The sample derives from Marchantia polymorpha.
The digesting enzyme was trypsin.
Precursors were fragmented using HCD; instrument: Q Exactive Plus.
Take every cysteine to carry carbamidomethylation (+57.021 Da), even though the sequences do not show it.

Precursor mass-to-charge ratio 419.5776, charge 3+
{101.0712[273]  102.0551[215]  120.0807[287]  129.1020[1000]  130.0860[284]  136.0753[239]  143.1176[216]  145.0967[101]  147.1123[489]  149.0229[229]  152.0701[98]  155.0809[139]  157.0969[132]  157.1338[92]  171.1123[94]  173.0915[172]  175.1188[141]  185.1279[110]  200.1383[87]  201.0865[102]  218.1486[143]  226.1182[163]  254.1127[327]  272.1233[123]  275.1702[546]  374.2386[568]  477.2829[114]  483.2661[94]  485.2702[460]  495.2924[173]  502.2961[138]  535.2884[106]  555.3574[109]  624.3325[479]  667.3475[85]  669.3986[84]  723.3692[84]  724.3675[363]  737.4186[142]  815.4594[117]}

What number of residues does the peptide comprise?
The peptide is 12 residues long.

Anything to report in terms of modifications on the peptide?
No modifications to list.

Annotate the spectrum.
imm(Q) at 101.0712, a1 at 102.0551, y1-H2O at 129.1020, y1-NH3 at 130.0860, y1 at 147.1123, int. VG at 157.0969, int. AL-CO at 157.1338, a2 at 173.0915, int. AL at 185.1279, y2-H2O at 200.1383, b2 at 201.0865, y2 at 218.1486, y3 at 275.1702, y4 at 374.2386, b9-NH3^2 at 483.2661, y5-NH3 at 485.2702, b5-H2O at 495.2924, y5 at 502.2961, b6-H2O at 624.3325, b7-H2O at 737.4186, y8 at 815.4594

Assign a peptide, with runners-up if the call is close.
EALKAELQVGAK 0.99

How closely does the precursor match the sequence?
Calculation gives m/z 419.5785, hence an error of -2.1 ppm.

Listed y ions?
y1, y2, y3, y4, y5 and y8.

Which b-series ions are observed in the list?
b2.